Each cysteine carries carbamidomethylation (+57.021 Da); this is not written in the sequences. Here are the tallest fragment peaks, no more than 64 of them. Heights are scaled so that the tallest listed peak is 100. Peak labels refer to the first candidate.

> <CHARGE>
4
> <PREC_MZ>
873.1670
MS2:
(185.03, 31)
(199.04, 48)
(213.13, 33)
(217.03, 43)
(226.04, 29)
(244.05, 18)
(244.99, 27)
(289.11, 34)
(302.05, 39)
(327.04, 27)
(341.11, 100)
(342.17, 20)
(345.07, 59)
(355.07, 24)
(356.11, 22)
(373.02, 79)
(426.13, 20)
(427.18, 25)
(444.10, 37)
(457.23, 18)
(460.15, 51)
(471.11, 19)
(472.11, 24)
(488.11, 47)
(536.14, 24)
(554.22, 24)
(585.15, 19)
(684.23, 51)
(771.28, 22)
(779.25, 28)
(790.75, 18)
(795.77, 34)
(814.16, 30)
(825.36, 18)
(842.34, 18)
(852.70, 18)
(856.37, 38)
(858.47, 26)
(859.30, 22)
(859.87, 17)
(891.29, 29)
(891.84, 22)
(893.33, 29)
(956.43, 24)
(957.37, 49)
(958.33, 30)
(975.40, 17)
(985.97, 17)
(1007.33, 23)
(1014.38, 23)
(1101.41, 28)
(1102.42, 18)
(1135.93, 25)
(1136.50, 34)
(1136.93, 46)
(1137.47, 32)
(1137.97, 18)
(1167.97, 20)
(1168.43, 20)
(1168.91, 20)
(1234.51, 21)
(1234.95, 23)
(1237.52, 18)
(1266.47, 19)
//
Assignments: y7 = 856.37, y8 +T = 957.37, y16++ = 891.29, y21++ = 1168.43, y21+++ = 779.25, y23++ +PV = 1266.47, b2 +N[Deamidated]E = 244.99, b3 +G = 302.05, b4 +A = 373.02, b5 +V = 472.11, b4-H2O = 355.07, b12-H2O = 1234.51, a2 = 217.03, y8 isotope = 958.33
Peptide call: N[Deamidated]EGAVPQDFPVPFAHTPSFVGSHITGYDNM[Oxidation]LK (prob. 0.85)
PTMs: deamidation on N1 and oxidation on M30 | Error: +1.2 ppm | Cleavages seen: 9 of 31 | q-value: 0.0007 | Protein: Nitrogenase molybdenum-iron protein beta chain (nifK, O84930) | Protein's organism: Trichodesmium erythraeum | Observed mass: 3488.639 Da | Residues the ladder does not order: N1-E2, P6-F9, P10-V11, P12-T16, P17-I24, G26-K32

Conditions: Sample organism: Trichodesmium erythraeum IMS101. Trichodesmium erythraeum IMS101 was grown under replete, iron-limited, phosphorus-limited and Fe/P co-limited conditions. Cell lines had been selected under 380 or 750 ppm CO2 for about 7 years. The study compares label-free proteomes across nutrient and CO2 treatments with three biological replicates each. The sample was digested using trypsin. Spectra were acquired on Orbitrap Fusion. Expect fragment mass errors of up to 0.5 m/z.